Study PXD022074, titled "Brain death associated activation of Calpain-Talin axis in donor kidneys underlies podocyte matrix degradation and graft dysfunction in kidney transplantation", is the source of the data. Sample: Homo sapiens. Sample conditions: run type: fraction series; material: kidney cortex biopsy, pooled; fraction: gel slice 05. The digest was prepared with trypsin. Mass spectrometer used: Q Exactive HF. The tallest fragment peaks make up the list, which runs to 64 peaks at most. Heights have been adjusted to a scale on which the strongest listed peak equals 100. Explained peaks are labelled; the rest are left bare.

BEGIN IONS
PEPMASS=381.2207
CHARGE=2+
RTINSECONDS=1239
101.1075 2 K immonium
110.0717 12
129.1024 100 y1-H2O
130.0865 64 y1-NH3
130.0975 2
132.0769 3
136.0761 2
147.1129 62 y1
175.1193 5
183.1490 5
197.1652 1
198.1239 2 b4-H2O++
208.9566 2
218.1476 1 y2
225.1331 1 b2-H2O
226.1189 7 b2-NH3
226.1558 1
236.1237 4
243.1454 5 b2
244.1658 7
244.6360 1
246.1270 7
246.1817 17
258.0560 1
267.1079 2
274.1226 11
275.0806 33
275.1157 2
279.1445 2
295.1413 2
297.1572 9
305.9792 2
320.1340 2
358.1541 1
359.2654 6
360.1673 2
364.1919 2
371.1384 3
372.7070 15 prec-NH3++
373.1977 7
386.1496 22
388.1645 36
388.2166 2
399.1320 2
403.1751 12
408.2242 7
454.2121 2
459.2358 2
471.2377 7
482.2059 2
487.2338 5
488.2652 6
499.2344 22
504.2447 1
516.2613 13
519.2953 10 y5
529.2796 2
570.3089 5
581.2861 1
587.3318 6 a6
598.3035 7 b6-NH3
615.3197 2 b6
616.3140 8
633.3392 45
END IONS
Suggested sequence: NKLGMAK
Probability correct: 35%
Alternatives: n/a
Observed mass: 760.427 Da